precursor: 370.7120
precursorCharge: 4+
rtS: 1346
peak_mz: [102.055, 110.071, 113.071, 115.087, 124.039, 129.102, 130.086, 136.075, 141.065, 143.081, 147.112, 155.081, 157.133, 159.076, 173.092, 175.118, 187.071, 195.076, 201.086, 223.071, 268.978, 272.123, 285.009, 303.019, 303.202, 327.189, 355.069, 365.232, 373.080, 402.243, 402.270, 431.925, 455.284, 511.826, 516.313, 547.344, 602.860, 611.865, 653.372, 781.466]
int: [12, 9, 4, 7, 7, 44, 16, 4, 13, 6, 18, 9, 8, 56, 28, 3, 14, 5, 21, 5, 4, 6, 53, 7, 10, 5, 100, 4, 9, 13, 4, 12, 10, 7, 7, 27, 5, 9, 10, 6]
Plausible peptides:
- DAAEAIKKHNVGVK (confidence 99%)
Modified residues: none
Formula: C64H110N20O20
Error: -1.1 ppm
Share of listed intensity explained: 49%
Protein: Isocitrate dehydrogenase [NADP] cytoplasmic (IDH1, O75874)
Location: 59-72
Protein's organism: Homo sapiens
Observed mass: 1478.819 Da
Peak labels:
imm. E 102.055
imm. H 110.071
y1-H2O+ 129.102
y1-NH3+ 130.086
y1+ 147.112
a2+ 159.076
b2+ 187.071
int AAE 272.123
y3+ 303.202
y6++ 327.189
y10+++ 365.232
y4+ 402.270
y12+++ 431.925
y8++ 455.284
y9++ 511.826
y5+ 516.313
y10++ 547.344
y11-H2O++ 602.860
y11++ 611.865
y6+ 653.372
y7+ 781.466

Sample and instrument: The sample is from Homo sapiens. Conditions of this sample: method: strong cation exchange fractionation; extract: strong cation exchange peptide fraction; fraction: SCX fraction X. Proteins were proteolysed with trypsin. The method of fragmentation was HCD.